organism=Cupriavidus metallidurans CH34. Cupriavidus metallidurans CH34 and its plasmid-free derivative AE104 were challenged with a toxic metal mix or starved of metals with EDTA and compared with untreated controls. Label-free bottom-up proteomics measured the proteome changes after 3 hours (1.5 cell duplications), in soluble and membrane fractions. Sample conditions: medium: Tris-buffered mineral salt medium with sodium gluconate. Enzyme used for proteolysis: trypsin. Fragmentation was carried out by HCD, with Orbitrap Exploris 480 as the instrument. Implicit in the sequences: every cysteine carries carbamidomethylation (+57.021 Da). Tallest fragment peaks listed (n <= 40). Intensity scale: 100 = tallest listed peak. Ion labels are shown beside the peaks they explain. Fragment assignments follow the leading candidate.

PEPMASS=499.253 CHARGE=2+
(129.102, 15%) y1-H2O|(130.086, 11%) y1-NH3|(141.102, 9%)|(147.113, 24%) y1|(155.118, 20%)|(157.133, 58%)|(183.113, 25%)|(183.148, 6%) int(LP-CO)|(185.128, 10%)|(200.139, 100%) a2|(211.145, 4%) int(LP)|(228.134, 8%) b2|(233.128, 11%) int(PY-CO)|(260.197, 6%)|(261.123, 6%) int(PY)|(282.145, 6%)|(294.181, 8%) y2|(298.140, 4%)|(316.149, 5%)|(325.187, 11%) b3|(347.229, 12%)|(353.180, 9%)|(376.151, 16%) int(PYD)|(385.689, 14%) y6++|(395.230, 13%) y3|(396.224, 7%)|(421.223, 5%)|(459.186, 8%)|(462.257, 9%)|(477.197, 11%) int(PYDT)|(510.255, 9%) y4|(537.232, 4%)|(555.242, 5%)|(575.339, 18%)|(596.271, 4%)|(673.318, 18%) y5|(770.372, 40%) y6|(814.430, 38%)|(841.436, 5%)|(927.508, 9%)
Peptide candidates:
#1 NLPYDTFK	0.99
Molecular formula: C47H68N10O14
Matched intensity: 54%
Cleavages seen: 6 of 7
Protein: Extra-cytoplasmic Solute Receptor (bug, Q1LJB2)
Organism: Cupriavidus metallidurans
Precursor neutral mass: 996.491 Da
Residues the ladder does not order: N1-L2